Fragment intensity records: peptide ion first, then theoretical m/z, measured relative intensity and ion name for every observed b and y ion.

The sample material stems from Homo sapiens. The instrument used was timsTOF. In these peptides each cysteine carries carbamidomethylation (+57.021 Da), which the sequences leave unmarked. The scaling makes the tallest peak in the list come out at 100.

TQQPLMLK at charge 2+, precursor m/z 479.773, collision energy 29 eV
peak_mz=358.172, rel_int=100, annotation=b3
peak_mz=391.237, rel_int=38, annotation=y3
peak_mz=455.225, rel_int=100, annotation=b4
peak_mz=504.321, rel_int=48, annotation=y4
peak_mz=568.309, rel_int=38, annotation=b5
peak_mz=601.374, rel_int=73, annotation=y5
peak_mz=729.433, rel_int=91, annotation=y6

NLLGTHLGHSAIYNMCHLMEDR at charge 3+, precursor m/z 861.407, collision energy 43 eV
peak_mz=341.218, rel_int=32, annotation=b3
peak_mz=398.240, rel_int=38, annotation=b4
peak_mz=419.188, rel_int=71, annotation=y3
peak_mz=515.775, rel_int=58, annotation=b10 2+
peak_mz=550.229, rel_int=30, annotation=y4
peak_mz=551.294, rel_int=35, annotation=b11 2+
peak_mz=607.836, rel_int=40, annotation=b12 2+
peak_mz=663.313, rel_int=29, annotation=y5
peak_mz=684.778, rel_int=21, annotation=y10 2+
peak_mz=741.320, rel_int=67, annotation=y11 2+
peak_mz=749.430, rel_int=31, annotation=b7
peak_mz=800.372, rel_int=38, annotation=y6
peak_mz=806.452, rel_int=12, annotation=b8
peak_mz=820.355, rel_int=100, annotation=y13 2+
peak_mz=943.511, rel_int=13, annotation=b9
peak_mz=960.403, rel_int=14, annotation=y7
peak_mz=1091.443, rel_int=25, annotation=y8
peak_mz=1121.501, rel_int=33, annotation=y19 2+
peak_mz=1178.043, rel_int=34, annotation=y20 2+
peak_mz=1214.664, rel_int=38, annotation=b12
peak_mz=1368.549, rel_int=34, annotation=y10

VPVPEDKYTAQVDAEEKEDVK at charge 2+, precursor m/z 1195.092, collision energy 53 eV
peak_mz=637.319, rel_int=42, annotation=b6
peak_mz=747.388, rel_int=56, annotation=y6
peak_mz=928.477, rel_int=38, annotation=b8
peak_mz=1029.525, rel_int=100, annotation=b9
peak_mz=1062.495, rel_int=12, annotation=y9
peak_mz=1228.621, rel_int=37, annotation=b11
peak_mz=1327.689, rel_int=34, annotation=b12

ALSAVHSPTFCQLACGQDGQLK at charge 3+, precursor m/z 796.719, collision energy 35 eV
peak_mz=260.197, rel_int=26, annotation=y2
peak_mz=373.196, rel_int=57, annotation=y7 2+
peak_mz=445.277, rel_int=75, annotation=y4
peak_mz=453.211, rel_int=96, annotation=y8 2+
peak_mz=488.729, rel_int=50, annotation=y9 2+
peak_mz=506.267, rel_int=85, annotation=b10 2+
peak_mz=545.271, rel_int=39, annotation=y10 2+
peak_mz=560.304, rel_int=74, annotation=y5
peak_mz=579.325, rel_int=29, annotation=b6
peak_mz=586.282, rel_int=42, annotation=b11 2+
peak_mz=650.311, rel_int=61, annotation=b12 2+
peak_mz=666.357, rel_int=34, annotation=b7
peak_mz=688.362, rel_int=39, annotation=y6
peak_mz=706.853, rel_int=20, annotation=b13 2+
peak_mz=742.372, rel_int=14, annotation=b14 2+
peak_mz=745.384, rel_int=88, annotation=y7
peak_mz=762.850, rel_int=39, annotation=y13 2+
peak_mz=813.374, rel_int=61, annotation=y14 2+
peak_mz=861.901, rel_int=33, annotation=y15 2+
peak_mz=864.457, rel_int=33, annotation=b9
peak_mz=905.415, rel_int=46, annotation=y8
peak_mz=905.417, rel_int=21, annotation=y16 2+
peak_mz=973.946, rel_int=50, annotation=y17 2+
peak_mz=976.452, rel_int=100, annotation=y9
peak_mz=1011.526, rel_int=27, annotation=b10
peak_mz=1089.536, rel_int=35, annotation=y10
peak_mz=1102.515, rel_int=56, annotation=y20 2+
peak_mz=1121.523, rel_int=35, annotation=b21 2+
peak_mz=1171.556, rel_int=17, annotation=b11
peak_mz=1217.594, rel_int=35, annotation=y11
peak_mz=1299.615, rel_int=67, annotation=b12
peak_mz=1483.736, rel_int=27, annotation=b14

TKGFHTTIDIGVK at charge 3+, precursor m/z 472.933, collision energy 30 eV
peak_mz=287.171, rel_int=63, annotation=b3
peak_mz=303.203, rel_int=67, annotation=y3
peak_mz=416.287, rel_int=73, annotation=y4
peak_mz=492.280, rel_int=88, annotation=y9 2+
peak_mz=501.256, rel_int=66, annotation=b9 2+
peak_mz=531.314, rel_int=23, annotation=y5
peak_mz=565.814, rel_int=44, annotation=y10 2+
peak_mz=571.299, rel_int=93, annotation=b5
peak_mz=594.325, rel_int=90, annotation=y11 2+
peak_mz=644.398, rel_int=36, annotation=y6
peak_mz=658.372, rel_int=100, annotation=y12 2+
peak_mz=672.346, rel_int=44, annotation=b6
peak_mz=745.445, rel_int=83, annotation=y7
peak_mz=773.394, rel_int=48, annotation=b7
peak_mz=846.493, rel_int=45, annotation=y8
peak_mz=983.552, rel_int=69, annotation=y9
peak_mz=1001.505, rel_int=29, annotation=b9
peak_mz=1171.611, rel_int=47, annotation=b11

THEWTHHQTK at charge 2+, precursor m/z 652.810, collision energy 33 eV
peak_mz=368.156, rel_int=25, annotation=b3
peak_mz=376.219, rel_int=100, annotation=y3
peak_mz=513.278, rel_int=82, annotation=y4
peak_mz=554.236, rel_int=34, annotation=b4
peak_mz=650.337, rel_int=57, annotation=y5
peak_mz=655.283, rel_int=43, annotation=b5
peak_mz=929.401, rel_int=66, annotation=b7
peak_mz=937.464, rel_int=47, annotation=y7
peak_mz=1066.506, rel_int=90, annotation=y8

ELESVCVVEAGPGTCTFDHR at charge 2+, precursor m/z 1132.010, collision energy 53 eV
peak_mz=312.178, rel_int=65, annotation=y2
peak_mz=427.205, rel_int=78, annotation=y3
peak_mz=459.209, rel_int=43, annotation=b4
peak_mz=675.321, rel_int=42, annotation=y5
peak_mz=718.308, rel_int=50, annotation=b6
peak_mz=817.376, rel_int=100, annotation=b7
peak_mz=835.352, rel_int=79, annotation=y6
peak_mz=916.444, rel_int=30, annotation=b8
peak_mz=936.399, rel_int=40, annotation=y7
peak_mz=1090.474, rel_int=35, annotation=y9
peak_mz=1116.524, rel_int=28, annotation=b10
peak_mz=1147.495, rel_int=46, annotation=y10
peak_mz=1218.532, rel_int=10, annotation=y11
peak_mz=1347.575, rel_int=76, annotation=y12
peak_mz=1446.643, rel_int=78, annotation=y13

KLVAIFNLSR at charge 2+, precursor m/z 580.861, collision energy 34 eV
peak_mz=341.255, rel_int=71, annotation=b3
peak_mz=636.346, rel_int=21, annotation=y5
peak_mz=749.430, rel_int=100, annotation=y6
peak_mz=820.468, rel_int=74, annotation=y7
peak_mz=919.536, rel_int=79, annotation=y8
peak_mz=1032.620, rel_int=59, annotation=y9

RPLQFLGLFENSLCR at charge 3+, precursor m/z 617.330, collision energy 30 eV
peak_mz=448.234, rel_int=53, annotation=y3
peak_mz=463.213, rel_int=43, annotation=y7 2+
peak_mz=463.285, rel_int=100, annotation=b8 2+
peak_mz=495.304, rel_int=35, annotation=b4
peak_mz=649.309, rel_int=41, annotation=y5
peak_mz=755.456, rel_int=41, annotation=b6
peak_mz=778.351, rel_int=89, annotation=y6
peak_mz=812.478, rel_int=50, annotation=b7
peak_mz=925.420, rel_int=32, annotation=y7
peak_mz=925.562, rel_int=37, annotation=b8
peak_mz=1038.504, rel_int=14, annotation=y8
peak_mz=1208.609, rel_int=39, annotation=y10

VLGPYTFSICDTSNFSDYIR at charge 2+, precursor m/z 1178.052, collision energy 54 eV
peak_mz=288.203, rel_int=28, annotation=y2
peak_mz=451.266, rel_int=95, annotation=y3
peak_mz=530.297, rel_int=22, annotation=b5
peak_mz=566.293, rel_int=21, annotation=y4
peak_mz=631.345, rel_int=57, annotation=b6
peak_mz=653.325, rel_int=100, annotation=y5
peak_mz=778.413, rel_int=43, annotation=b7
peak_mz=800.394, rel_int=13, annotation=y6
peak_mz=865.445, rel_int=36, annotation=b8
peak_mz=914.437, rel_int=59, annotation=y7
peak_mz=978.529, rel_int=23, annotation=b9
peak_mz=1001.469, rel_int=53, annotation=y8
peak_mz=1102.516, rel_int=22, annotation=y9
peak_mz=1138.560, rel_int=19, annotation=b10
peak_mz=1217.543, rel_int=40, annotation=y10
peak_mz=1253.587, rel_int=12, annotation=b11
peak_mz=1354.635, rel_int=12, annotation=b12
peak_mz=1377.574, rel_int=32, annotation=y11
peak_mz=1441.667, rel_int=4, annotation=b13
peak_mz=1490.658, rel_int=22, annotation=y12
peak_mz=1555.710, rel_int=9, annotation=b14
peak_mz=1577.690, rel_int=17, annotation=y13

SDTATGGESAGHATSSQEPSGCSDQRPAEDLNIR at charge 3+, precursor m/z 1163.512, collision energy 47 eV
peak_mz=515.330, rel_int=45, annotation=y4
peak_mz=927.489, rel_int=92, annotation=y8
peak_mz=1142.471, rel_int=60, annotation=b13
peak_mz=1243.519, rel_int=100, annotation=b14
peak_mz=1674.684, rel_int=50, annotation=b18

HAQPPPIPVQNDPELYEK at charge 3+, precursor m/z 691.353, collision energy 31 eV
peak_mz=314.664, rel_int=42, annotation=b6 2+
peak_mz=337.162, rel_int=44, annotation=b3
peak_mz=371.206, rel_int=55, annotation=b7 2+
peak_mz=419.732, rel_int=89, annotation=b8 2+
peak_mz=434.215, rel_int=38, annotation=b4
peak_mz=439.219, rel_int=66, annotation=y3
peak_mz=531.267, rel_int=37, annotation=b5
peak_mz=533.296, rel_int=25, annotation=b10 2+
peak_mz=552.303, rel_int=11, annotation=y4
peak_mz=568.267, rel_int=12, annotation=y9 2+
peak_mz=666.328, rel_int=80, annotation=y11 2+
peak_mz=696.357, rel_int=67, annotation=b13 2+
peak_mz=741.404, rel_int=100, annotation=b7
peak_mz=778.398, rel_int=39, annotation=y6
peak_mz=893.425, rel_int=43, annotation=y7
peak_mz=937.525, rel_int=26, annotation=b9
peak_mz=1007.468, rel_int=53, annotation=y8
peak_mz=1065.584, rel_int=17, annotation=b10
peak_mz=1135.527, rel_int=33, annotation=y9
peak_mz=1234.595, rel_int=19, annotation=y10
peak_mz=1331.648, rel_int=12, annotation=y11